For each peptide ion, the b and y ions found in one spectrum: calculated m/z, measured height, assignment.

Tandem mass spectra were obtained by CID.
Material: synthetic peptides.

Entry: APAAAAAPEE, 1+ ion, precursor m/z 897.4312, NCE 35
311.171	6% b4
374.156	12% y3
382.208	15% b5
445.193	7% y4
453.246	34% b6
516.230	2% y5
524.283	100% b7
587.267	1% y6
621.336	2% b8
658.304	3% y7
750.378	6% b9
826.394	4% y9

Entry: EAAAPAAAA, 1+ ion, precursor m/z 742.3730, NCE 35
440.214	4% b5
471.256	38% y6
511.251	19% b6
542.293	12% y7
582.288	64% b7
653.325	100% b8

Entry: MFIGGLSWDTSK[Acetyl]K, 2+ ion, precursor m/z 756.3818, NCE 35
279.116	22% b2
317.218	5% y2
392.200	14% b3
404.250	9% y3
449.222	5% b4
505.298	16% y4
506.243	13% b5
560.785	2% y10++
617.327	61% y11++
619.327	30% b6
620.325	31% y5
690.862	12% y12++
706.359	12% b7
806.404	44% y6
892.439	9% b8
893.436	99% y7
1006.520	19% y8
1007.466	15% b9
1063.542	35% y9
1108.513	8% b10
1120.563	100% y10
1195.545	2% b11
1233.647	33% y11
1365.651	11% b12
1380.716	2% y12

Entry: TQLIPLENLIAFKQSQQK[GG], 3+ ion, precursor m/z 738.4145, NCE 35
230.114	6% b2
343.198	11% b3
456.282	7% b4
860.458	1% y6
879.481	100% y14++
913.015	2% b16++
936.023	12% y15++
992.565	56% y16++

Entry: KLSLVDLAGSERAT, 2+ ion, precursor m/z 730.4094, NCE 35
242.186	5% b2
329.218	3% b3
347.204	6% y3
385.245	2% b7++
442.302	6% b4
476.246	5% y4
541.371	20% b5
557.311	2% b11++
563.278	13% y5
609.820	1% y12++
620.300	69% y6
635.362	32% b12++
656.398	52% b6
666.362	2% y13++
670.880	28% b13++
691.337	61% y7
769.482	17% b7
804.421	88% y8
840.519	27% b8
897.540	7% b9
919.448	100% y9
984.572	4% b10
1018.516	51% y10
1113.615	5% b11
1131.600	17% y11
1218.632	61% y12
1331.717	23% y13

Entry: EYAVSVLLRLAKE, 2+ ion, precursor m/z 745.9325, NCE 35
276.155	18% y2
293.113	8% b2
347.193	10% y3
364.150	18% b3
365.235	3% y6++
460.277	10% y4
463.219	7% b4
471.311	5% y8++
514.827	13% y9++
516.298	9% b9++
550.251	12% b5
564.361	14% y10++
572.840	6% b10++
599.880	39% y11++
608.358	11% b11++
616.378	51% y5
649.319	31% b6
672.406	77% b12++
681.411	40% y12++
729.462	57% y6
762.403	7% b7
842.546	100% y7
875.487	13% b8
941.614	40% y8
1028.646	95% y9
1031.588	33% b9
1127.715	24% y10
1144.672	23% b10
1198.752	21% y11
1215.710	86% b11
1343.805	5% b12
1361.815	1% y12

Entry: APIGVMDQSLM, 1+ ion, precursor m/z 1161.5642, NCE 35
339.203	4% b4
438.271	10% b5
478.233	2% y4
569.312	20% b6
593.260	5% y5
684.339	50% b7
724.300	9% y6
812.397	41% b8
823.369	4% y7
880.390	23% y8
899.429	39% b9
993.474	13% y9
1012.513	100% b10
1090.527	10% y10

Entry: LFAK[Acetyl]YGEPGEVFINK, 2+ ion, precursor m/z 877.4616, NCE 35
261.160	4% b2
332.197	2% b3
374.240	4% y3
474.745	1% b8++
502.302	12% b4
503.256	2% b9++
521.308	17% y4
620.377	13% y5
665.366	18% b5
711.867	10% y12++
722.387	5% b6
747.385	14% y13++
749.419	1% y6
806.441	5% y7
820.920	4% y14++
851.430	47% b7
903.493	100% y8
948.483	2% b8
1005.504	1% b9
1032.536	12% y9
1089.557	66% y10
1134.547	8% b10
1233.615	21% b11
1252.621	52% y11
1380.683	9% b12
1422.726	4% y12
1493.767	16% y13
1607.810	4% b14

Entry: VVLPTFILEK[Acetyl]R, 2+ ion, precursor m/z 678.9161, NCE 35
199.144	6% b2
312.228	15% b3
345.224	5% y2
474.267	11% y3
474.779	1% y7++
510.329	1% b5
523.306	91% y8++
579.848	70% y9++
587.351	13% y4
657.397	9% b6
700.435	13% y5
770.481	10% b7
847.504	7% y6
883.565	7% b8
948.551	3% y7
1012.608	4% b9
1045.604	100% y8
1158.688	16% y9
1182.713	4% b10

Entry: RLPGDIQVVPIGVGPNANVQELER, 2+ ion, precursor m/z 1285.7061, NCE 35
417.246	4% y3
424.267	2% b4
539.294	100% b5
546.288	1% y4
652.378	3% b6
674.347	2% y5
773.415	2% y6
780.436	6% b7
842.481	2% b17++
879.505	13% b8
887.458	4% y7
949.036	2% b19++
958.495	6% y8
960.021	3% y18++
978.573	32% b9
1013.066	2% b20++
1016.563	1% y19++
1072.538	2% y9
1075.626	2% b10
1077.587	2% b21++
1102.587	1% y21++
1134.129	2% b22++
1169.591	7% y10
1188.710	10% b11
1207.656	2% y23++
1226.612	11% y11
1245.731	8% b12
1325.681	5% y12
1344.800	11% b13
1382.702	9% y13
1401.821	8% b14
1495.786	2% y14
1498.874	2% b15
1592.839	36% y15
1612.917	4% b16
1683.954	3% b17
1691.907	10% y16
1790.976	5% y17
1797.997	3% b18
1897.065	2% b19
1919.035	5% y18